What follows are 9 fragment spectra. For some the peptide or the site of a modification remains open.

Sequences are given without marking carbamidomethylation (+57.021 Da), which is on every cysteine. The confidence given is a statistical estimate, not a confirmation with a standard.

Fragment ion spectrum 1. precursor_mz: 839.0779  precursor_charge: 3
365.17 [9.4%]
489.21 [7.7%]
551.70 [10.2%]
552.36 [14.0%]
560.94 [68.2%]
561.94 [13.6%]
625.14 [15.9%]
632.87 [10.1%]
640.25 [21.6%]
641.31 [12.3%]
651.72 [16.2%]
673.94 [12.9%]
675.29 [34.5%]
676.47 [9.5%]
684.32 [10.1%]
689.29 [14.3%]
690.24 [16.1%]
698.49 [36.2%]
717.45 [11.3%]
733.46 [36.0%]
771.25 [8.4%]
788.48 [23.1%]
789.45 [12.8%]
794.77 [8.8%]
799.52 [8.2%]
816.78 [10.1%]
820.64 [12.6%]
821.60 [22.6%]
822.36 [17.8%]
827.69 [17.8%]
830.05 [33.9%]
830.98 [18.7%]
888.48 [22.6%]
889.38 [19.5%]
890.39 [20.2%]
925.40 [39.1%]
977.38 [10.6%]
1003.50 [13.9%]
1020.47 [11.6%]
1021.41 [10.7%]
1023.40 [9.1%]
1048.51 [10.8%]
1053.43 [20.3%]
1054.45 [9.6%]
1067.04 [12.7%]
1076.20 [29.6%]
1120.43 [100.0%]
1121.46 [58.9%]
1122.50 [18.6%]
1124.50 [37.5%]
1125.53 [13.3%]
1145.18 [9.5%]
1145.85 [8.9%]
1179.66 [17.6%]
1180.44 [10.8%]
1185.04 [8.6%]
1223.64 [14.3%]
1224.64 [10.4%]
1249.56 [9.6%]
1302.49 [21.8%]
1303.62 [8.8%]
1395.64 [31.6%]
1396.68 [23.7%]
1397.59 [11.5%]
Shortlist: {"LISGEHVGALAMSEPNSGSDVVSMK": 0.90}
Fragment assignments:
| m/z | ion |
|---|---|
| 365.17 | y3 |
| 489.21 | b10++ |
| 560.94 | y11++ |
| 698.49 | b14++ |
| 890.39 | y18++ |
| 977.38 | b10 or b20++ |
| 1023.40 | y10 |
| 1048.51 | b11 |
| 1067.04 | b22-H2O++ |
| 1076.20 | b22++ |
| 1120.43 | y11 |
| 1121.46 | y11 isotope |
| 1145.18 | y23++ |
| 1179.66 | b12 |
| 1185.04 | b24++ |
| 1249.56 | y12 |
| 1395.64 | b14 |
| 1396.68 | b14 isotope |

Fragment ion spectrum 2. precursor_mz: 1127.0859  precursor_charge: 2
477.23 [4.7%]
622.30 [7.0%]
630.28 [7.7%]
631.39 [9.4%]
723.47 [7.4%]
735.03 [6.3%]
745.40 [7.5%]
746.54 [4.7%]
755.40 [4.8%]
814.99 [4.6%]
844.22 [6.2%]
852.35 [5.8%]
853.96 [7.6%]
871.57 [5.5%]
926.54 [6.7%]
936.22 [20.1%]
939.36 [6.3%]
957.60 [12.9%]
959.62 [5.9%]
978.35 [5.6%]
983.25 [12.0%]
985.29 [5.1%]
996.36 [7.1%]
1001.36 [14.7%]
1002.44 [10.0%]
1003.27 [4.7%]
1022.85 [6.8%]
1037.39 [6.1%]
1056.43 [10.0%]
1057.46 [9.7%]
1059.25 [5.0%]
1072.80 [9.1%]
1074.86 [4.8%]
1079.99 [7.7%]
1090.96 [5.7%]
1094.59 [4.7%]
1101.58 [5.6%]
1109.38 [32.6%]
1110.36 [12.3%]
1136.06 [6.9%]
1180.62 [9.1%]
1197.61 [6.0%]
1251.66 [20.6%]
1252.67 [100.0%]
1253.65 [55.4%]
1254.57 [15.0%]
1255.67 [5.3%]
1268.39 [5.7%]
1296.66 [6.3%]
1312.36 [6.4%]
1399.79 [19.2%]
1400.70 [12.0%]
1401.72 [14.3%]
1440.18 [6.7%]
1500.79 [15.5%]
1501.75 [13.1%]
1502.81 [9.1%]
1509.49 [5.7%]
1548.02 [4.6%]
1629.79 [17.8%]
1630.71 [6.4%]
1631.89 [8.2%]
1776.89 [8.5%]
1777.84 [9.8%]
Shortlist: {"MPTFFETFPVVLVDGEGIVR": 0.99}
Fragment assignments:
| m/z | ion |
|---|---|
| 477.23 | b4 |
| 630.28 | y6 |
| 745.40 | y7 |
| 746.54 | y7 isotope |
| 957.60 | y9 |
| 983.25 | b8-H2O |
| 1001.36 | b8 |
| 1002.44 | b8 isotope |
| 1056.43 | y10 |
| 1197.61 | b10 |
| 1252.67 | y12 |
| 1253.65 | y12 isotope |
| 1296.66 | b11 |
| 1399.79 | y13 |
| 1400.70 | y13 isotope |
| 1500.79 | y14 |
| 1501.75 | y14 isotope |
| 1629.79 | y15 |
| 1630.71 | y15 isotope |
| 1776.89 | y16 |
| 1777.84 | y16 isotope |

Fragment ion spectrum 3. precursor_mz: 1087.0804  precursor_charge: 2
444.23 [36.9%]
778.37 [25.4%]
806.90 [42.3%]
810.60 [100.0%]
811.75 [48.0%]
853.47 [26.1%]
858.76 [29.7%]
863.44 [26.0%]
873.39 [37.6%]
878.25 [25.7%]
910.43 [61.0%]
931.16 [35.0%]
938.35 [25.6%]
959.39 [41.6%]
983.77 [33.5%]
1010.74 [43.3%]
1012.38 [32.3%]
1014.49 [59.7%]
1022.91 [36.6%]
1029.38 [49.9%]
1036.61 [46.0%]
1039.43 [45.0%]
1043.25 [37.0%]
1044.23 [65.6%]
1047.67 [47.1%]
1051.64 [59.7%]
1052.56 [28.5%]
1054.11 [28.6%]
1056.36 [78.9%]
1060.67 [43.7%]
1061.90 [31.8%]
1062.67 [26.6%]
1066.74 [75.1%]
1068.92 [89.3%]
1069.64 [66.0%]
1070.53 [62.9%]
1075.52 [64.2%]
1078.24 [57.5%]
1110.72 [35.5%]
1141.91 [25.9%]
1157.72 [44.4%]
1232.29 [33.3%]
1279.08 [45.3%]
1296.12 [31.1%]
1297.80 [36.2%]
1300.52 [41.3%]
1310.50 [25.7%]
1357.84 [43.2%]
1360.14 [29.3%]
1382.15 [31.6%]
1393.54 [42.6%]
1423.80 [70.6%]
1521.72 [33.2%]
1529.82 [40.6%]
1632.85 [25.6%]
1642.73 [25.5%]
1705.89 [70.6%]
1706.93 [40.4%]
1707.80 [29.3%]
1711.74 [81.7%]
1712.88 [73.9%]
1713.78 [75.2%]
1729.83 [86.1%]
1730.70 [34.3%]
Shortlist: {"EPQLPSVLLNSHTDVVPAEK": 0.90}
Fragment assignments:
| m/z | ion |
|---|---|
| 444.23 | y4 |
| 853.47 | y16++ |
| 1022.91 | y19++ |
| 1078.24 | prec-H2O++ |
| 1521.72 | y14 |
| 1705.89 | y16 |
| 1706.93 | y16 isotope |
| 1729.83 | b16 |
| 1730.70 | b16 isotope |

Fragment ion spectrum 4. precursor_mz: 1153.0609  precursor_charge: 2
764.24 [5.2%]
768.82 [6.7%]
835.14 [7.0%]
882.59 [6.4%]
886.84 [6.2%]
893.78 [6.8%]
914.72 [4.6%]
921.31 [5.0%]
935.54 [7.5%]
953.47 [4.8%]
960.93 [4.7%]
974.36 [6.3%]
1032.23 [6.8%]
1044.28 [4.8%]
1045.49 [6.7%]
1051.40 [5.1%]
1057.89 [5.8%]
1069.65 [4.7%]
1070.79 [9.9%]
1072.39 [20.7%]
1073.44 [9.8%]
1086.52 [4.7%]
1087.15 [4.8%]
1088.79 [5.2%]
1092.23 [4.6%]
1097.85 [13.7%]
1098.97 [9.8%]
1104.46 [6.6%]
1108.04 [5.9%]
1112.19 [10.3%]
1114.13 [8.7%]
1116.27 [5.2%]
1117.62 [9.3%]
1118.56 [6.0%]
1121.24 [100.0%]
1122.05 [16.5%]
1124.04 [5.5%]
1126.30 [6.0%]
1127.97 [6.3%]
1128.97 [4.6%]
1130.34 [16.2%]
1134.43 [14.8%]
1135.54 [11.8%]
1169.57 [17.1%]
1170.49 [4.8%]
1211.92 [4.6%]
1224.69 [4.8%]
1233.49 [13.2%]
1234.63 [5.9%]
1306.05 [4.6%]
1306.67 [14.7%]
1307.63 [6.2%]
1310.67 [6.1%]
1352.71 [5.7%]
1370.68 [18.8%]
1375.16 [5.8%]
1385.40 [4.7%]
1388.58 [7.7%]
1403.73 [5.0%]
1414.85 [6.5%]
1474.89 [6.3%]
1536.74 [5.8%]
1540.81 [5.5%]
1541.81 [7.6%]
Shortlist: {"SQFDSTVGIHPTAAEELVTM(+15.99)R": 0.90}
Fragment assignments:
| m/z | ion |
|---|---|
| 935.54 | b9 |
| 1072.39 | b10 |
| 1073.44 | b10 isotope |
| 1169.57 | b11 |
| 1170.49 | b11 isotope |
| 1233.49 | y11 |
| 1234.63 | y11 isotope |
| 1352.71 | y12-H2O |
| 1370.68 | y12 |
| 1540.81 | y14 |
| 1541.81 | b15 |

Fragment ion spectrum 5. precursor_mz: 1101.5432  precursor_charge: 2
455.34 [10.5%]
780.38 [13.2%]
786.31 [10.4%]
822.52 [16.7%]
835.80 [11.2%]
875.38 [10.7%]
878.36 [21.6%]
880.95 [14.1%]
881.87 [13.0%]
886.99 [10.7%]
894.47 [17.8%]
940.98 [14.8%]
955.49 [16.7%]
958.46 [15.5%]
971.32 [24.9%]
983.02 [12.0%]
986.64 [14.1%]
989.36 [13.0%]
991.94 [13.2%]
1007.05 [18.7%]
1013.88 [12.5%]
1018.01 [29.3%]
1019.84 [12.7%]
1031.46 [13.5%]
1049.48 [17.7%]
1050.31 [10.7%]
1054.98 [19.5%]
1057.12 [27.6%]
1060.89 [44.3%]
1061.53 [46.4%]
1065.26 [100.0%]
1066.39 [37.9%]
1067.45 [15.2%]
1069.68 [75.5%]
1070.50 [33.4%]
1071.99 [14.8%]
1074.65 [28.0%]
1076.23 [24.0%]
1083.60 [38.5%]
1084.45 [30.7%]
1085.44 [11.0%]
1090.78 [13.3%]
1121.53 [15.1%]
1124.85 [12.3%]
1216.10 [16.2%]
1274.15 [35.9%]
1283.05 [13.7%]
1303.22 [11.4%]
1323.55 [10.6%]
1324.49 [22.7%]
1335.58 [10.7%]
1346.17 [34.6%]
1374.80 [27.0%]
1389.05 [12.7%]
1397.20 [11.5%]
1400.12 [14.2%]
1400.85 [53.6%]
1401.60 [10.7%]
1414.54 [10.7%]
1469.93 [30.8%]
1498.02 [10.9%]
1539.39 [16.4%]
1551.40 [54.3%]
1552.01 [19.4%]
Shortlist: {"FLGHNGEINTLQGNLNWM(+15.99)K": 0.60}
Fragment assignments:
| m/z | ion |
|---|---|
| 455.34 | b4 |
| 878.36 | y7 |
| 971.32 | y17++ |
| 989.36 | y8-NH3 |
| 1083.60 | b10 |
| 1084.45 | b10 isotope |
| 1324.49 | b12 |

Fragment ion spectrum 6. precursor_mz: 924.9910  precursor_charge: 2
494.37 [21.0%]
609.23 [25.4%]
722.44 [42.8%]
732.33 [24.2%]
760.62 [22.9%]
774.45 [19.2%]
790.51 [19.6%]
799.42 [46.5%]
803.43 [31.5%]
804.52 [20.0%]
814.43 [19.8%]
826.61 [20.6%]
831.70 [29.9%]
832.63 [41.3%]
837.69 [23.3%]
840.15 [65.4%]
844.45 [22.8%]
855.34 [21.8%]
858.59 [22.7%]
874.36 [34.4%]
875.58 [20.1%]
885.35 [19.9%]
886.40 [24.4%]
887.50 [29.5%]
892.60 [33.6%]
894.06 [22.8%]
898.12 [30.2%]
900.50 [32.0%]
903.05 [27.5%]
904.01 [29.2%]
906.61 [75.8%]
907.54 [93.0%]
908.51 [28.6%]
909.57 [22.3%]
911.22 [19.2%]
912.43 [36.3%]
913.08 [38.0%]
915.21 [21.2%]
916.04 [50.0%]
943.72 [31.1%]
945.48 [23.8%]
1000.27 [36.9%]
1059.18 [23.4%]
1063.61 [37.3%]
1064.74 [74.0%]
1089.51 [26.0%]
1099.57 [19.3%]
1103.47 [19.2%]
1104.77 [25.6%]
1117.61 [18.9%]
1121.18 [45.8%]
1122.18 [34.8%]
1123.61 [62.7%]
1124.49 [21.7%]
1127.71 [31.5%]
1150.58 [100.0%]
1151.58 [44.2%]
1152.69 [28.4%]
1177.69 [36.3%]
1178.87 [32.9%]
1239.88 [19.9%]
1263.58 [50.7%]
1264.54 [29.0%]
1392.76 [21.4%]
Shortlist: {"TTLTAALTMAAASEIGGAAK": 0.90}
Fragment assignments:
| m/z | ion |
|---|---|
| 732.33 | y8 |
| 803.43 | y9 |
| 804.52 | y9 isotope |
| 874.36 | y10 |
| 886.40 | b9-H2O |
| 916.04 | prec-H2O++ |
| 945.48 | y11 |
| 1099.57 | b12-H2O |
| 1117.61 | b12 |
| 1177.69 | y13 |
| 1178.87 | y13 isotope |

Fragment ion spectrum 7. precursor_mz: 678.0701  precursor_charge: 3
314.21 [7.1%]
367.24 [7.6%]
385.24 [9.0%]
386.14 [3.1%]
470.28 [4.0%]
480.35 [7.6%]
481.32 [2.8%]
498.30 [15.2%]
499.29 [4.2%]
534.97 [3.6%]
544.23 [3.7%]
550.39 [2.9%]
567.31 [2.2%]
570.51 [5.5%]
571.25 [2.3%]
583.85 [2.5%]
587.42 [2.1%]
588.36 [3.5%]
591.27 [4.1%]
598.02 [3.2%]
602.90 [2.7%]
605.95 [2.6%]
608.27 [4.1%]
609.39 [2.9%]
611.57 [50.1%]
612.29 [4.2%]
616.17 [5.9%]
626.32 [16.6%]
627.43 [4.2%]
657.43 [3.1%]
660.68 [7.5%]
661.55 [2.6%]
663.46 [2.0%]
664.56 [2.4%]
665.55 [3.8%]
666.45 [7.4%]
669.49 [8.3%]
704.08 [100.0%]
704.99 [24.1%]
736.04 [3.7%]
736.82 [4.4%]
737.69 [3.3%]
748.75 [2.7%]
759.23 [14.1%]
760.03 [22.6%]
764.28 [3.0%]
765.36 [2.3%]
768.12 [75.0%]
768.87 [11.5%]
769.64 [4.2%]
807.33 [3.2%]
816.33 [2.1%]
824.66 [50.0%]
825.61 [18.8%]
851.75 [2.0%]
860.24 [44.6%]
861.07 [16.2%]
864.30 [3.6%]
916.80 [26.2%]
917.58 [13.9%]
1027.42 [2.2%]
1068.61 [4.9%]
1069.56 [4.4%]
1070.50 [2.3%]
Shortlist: {"SLLALQGPLAPTVLQHFVK": 0.90}
Fragment assignments:
| m/z | ion |
|---|---|
| 314.21 | b3 |
| 367.24 | b4-H2O |
| 385.24 | b4 |
| 386.14 | b4 isotope |
| 480.35 | b5-H2O |
| 481.32 | b5-H2O isotope |
| 498.30 | b5 |
| 499.29 | b5 isotope |
| 534.97 | y9++ |
| 570.51 | y10++ |
| 611.57 | y17+++ |
| 626.32 | b6 |
| 627.43 | b6 isotope |
| 704.08 | y13++ |
| 768.12 | y14++ |
| 824.66 | y15++ |
| 860.24 | y16++ |
| 916.80 | y17++ |
| 1068.61 | y9 |

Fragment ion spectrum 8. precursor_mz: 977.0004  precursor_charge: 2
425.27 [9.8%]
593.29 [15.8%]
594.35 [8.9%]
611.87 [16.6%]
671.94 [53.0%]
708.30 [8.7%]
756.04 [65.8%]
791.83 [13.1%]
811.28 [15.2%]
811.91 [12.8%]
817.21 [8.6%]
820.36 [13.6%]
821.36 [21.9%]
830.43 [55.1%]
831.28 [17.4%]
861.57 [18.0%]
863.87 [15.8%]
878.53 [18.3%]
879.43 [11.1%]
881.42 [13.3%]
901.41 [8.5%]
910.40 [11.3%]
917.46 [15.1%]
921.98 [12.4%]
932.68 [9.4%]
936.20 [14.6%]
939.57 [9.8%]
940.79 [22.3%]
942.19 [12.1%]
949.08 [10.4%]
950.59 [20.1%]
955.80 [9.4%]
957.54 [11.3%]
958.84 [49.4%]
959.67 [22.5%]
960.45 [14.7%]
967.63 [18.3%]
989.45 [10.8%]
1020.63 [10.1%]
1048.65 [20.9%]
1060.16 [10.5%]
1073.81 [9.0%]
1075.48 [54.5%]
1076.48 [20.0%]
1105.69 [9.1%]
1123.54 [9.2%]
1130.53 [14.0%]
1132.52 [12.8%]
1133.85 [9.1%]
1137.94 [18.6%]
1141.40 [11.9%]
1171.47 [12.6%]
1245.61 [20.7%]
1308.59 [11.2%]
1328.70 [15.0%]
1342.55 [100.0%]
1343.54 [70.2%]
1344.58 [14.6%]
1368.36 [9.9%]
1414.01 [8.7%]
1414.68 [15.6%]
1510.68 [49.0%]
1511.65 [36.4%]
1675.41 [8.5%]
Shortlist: {"LLSEPAPGISASPSEDNLR": 0.98}
Fragment assignments:
| m/z | ion |
|---|---|
| 425.27 | b4-H2O |
| 593.29 | b6-H2O |
| 671.94 | y13++ |
| 708.30 | b7 |
| 756.04 | y15++ |
| 820.36 | y16++ |
| 830.43 | y7 |
| 831.28 | y7 isotope |
| 863.87 | y17++ |
| 878.53 | b9 |
| 879.43 | b9 isotope |
| 917.46 | y8 |
| 1075.48 | y10 |
| 1076.48 | y10 isotope |
| 1123.54 | b12 |
| 1245.61 | y12 |
| 1342.55 | y13 |
| 1343.54 | y13 isotope |
| 1510.68 | y15 |
| 1511.65 | y15 isotope |

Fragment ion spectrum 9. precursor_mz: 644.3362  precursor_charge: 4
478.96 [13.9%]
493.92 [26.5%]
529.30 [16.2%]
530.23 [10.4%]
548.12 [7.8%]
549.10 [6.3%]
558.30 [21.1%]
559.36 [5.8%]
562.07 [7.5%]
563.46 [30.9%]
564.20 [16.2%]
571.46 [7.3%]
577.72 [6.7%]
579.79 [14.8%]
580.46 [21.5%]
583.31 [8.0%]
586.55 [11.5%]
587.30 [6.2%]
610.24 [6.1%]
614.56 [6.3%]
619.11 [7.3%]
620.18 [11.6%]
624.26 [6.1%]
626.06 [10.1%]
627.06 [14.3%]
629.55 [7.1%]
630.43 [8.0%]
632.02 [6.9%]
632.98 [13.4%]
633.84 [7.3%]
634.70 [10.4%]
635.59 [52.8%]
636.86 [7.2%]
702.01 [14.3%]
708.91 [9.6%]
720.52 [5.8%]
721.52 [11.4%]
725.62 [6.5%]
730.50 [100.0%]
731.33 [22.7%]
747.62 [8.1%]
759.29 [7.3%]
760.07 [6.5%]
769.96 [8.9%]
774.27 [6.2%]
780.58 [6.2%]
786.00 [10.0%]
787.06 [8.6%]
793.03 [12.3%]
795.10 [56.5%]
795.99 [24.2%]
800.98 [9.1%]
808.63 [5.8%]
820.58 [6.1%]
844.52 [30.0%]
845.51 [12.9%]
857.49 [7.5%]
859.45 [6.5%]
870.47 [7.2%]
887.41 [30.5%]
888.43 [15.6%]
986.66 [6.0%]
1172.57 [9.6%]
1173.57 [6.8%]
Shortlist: {"VVNQEFGIVEGLMTTVHATTATQK": 0.99}
Fragment assignments:
| m/z | ion |
|---|---|
| 478.96 | y9++ |
| 529.30 | y10++ |
| 563.46 | y16+++ |
| 579.79 | y11++ |
| 620.18 | y18+++ |
| 702.01 | y13++ |
| 708.91 | b13++ |
| 720.52 | y7 |
| 730.50 | y14++ |
| 774.27 | b7 |
| 793.03 | y22+++ |
| 795.10 | y15++ |
| 800.98 | b15-H2O++ |
| 844.52 | y16++ |
| 857.49 | y8 |
| 870.47 | b8-NH3 |
| 887.41 | b8 |
| 888.43 | b8 isotope |
| 986.66 | b9 |
| 1172.57 | b11 |
| 1173.57 | b11 isotope |

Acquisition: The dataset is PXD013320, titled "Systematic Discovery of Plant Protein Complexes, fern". Sample from Ceratopteris richardii. Recorded for this sample: run type: fraction series; material: frond extract; extract: native extract, size exclusion chromatography. Proteolysis: trypsin. Instrument used: Orbitrap Fusion. Low-resolution MS/MS; allow 0.5 m/z on fragment masses.